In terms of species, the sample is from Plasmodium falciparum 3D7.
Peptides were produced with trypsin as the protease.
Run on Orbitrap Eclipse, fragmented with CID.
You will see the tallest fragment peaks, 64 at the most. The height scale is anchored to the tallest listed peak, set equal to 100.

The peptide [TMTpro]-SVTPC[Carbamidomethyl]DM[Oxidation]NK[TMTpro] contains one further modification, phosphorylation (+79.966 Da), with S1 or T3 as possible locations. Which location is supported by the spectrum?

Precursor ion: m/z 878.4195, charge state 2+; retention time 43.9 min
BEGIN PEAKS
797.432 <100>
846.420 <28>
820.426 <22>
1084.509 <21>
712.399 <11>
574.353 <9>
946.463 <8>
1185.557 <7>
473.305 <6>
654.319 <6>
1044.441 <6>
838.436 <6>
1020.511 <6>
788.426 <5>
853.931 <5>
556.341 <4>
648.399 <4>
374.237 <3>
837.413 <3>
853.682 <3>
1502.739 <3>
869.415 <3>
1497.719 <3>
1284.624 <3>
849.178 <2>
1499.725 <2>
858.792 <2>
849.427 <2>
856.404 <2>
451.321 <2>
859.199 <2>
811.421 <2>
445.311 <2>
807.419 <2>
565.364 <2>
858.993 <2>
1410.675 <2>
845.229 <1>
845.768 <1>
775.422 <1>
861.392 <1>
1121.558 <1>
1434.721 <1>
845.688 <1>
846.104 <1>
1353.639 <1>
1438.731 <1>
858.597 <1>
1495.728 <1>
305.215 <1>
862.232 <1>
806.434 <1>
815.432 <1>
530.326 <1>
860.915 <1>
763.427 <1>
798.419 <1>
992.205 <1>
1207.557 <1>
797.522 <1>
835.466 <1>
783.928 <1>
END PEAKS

A fit to y7 at 1185.557 and y8 at 1284.624 is obtained with S1 and not with T3. With the modification at S1, the peptide reads [TMTpro]-S[Phospho]VTPC[Carbamidomethyl]DM[Oxidation]NK[TMTpro].

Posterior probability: 99%
Ions assigned: 846.420 -> prec-CH4SO^2+, 1084.509 -> y6, 712.399 -> y3, 574.353 -> b3-H3PO4, 946.463 -> b6-H3PO4, 1185.557 -> y7, 473.305 -> b2-H3PO4, 654.319 -> b3-H2O, 1044.441 -> b6, 1020.511 -> y6-CH4SO, 648.399 -> y3-CH4SO, 869.415 -> prec-H2O^2+, 1284.624 -> y8, 451.321 -> y1, 565.364 -> y2, 1121.558 -> y7-CH4SO, 305.215 -> whole tag, 763.427 -> y4-CH4SO